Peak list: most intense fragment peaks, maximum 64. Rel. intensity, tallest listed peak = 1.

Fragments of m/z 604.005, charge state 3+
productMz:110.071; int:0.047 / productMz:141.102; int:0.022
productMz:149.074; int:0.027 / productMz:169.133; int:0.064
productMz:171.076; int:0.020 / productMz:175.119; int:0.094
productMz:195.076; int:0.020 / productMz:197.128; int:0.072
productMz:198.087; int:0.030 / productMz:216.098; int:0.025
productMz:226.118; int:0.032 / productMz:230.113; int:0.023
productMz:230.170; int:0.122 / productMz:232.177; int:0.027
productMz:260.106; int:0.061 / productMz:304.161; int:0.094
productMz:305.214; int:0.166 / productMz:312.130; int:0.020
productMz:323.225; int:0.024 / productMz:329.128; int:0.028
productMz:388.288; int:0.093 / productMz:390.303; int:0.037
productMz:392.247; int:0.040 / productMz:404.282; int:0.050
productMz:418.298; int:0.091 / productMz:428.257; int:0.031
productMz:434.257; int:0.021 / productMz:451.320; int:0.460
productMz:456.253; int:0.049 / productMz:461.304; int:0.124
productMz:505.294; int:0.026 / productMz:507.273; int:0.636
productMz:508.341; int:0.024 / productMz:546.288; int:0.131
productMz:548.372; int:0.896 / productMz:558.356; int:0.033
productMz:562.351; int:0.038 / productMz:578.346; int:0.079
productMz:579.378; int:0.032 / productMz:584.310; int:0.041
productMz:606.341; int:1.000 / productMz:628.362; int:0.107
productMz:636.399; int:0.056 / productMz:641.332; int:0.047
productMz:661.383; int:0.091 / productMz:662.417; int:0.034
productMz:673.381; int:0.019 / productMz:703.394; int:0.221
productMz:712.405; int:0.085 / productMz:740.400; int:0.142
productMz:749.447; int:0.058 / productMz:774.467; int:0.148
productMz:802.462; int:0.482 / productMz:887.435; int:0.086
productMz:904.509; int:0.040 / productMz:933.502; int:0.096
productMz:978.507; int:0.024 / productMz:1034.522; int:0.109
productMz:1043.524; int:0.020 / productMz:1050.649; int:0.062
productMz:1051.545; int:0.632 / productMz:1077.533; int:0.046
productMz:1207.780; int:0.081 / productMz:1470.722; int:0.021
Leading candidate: (tmtpro)-SDVPVMQSNPK(tmtpro) [99%]
Mods: a TMTpro tag on the N-terminus and a TMTpro tag on K11
Elemental formula: C66[13C]14H134N16[15N]4O24S
Intensity explained: 60%
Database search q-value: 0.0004
Protein match: U3 small nucleolar RNA-associated protein 14 homolog A (Utp14a, Q640M1)
Residues: 742-752
Protein's organism: Mus musculus
Peak labels: int(VP-CO) (169.133) | int(VP) (197.128) | int(QS-H2O) (198.087) | int(QS) (216.098) | int(MQ) (260.106) | intact tag (305.214) | b1 (392.247) | y1 (451.320) | b2 (507.273) | y2 (548.372) | a3 (578.346) | b3 (606.341) | y3 (662.417) | b4 (703.394) | y4 (749.447) | a5 (774.467) | b5 (802.462) | b6 (933.502)

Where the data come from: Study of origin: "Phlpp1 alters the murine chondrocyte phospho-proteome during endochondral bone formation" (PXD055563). Species sampled: Mus musculus. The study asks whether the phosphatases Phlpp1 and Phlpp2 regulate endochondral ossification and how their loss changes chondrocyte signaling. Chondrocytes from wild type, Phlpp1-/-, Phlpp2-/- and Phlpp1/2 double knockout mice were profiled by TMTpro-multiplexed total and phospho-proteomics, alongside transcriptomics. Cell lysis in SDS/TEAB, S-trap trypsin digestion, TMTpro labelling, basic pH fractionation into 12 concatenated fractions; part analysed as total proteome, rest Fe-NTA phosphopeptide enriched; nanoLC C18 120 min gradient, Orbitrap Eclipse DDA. The peptides result from digestion with trypsin.